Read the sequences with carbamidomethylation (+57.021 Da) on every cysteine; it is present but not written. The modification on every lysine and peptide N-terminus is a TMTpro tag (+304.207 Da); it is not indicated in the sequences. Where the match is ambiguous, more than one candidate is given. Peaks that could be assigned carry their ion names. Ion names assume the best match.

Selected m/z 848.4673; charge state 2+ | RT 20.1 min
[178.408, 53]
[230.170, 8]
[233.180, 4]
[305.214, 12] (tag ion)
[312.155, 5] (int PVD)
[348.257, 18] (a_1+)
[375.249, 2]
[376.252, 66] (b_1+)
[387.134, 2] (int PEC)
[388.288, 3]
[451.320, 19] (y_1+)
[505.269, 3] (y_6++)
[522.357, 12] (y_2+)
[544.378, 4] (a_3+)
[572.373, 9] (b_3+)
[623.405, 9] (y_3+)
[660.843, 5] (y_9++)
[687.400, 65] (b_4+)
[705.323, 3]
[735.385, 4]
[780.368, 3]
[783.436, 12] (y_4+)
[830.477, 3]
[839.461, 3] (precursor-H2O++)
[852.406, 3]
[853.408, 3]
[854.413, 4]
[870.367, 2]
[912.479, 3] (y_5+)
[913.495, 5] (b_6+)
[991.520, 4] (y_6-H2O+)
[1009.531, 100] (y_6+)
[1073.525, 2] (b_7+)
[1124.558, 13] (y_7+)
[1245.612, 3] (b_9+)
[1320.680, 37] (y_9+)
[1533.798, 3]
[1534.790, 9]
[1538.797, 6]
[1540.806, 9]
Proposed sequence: APVDPECTAK (confidence 0.99)
Modified residues: only the fixed ones
Theoretical neutral mass: 1694.9159 Da
Bonds covered: 8 of 9
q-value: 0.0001
Observed mass: 1694.920 Da
Residues whose order the peaks leave open: P2-V3

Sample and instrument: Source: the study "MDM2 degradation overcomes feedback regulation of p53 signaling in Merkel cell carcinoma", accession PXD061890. This sample is of Homo sapiens origin. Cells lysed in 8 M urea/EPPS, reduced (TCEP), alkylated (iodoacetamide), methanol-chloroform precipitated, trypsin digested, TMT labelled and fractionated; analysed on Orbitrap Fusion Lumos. enzyme=trypsin. Instrument: Orbitrap Fusion Lumos, HCD.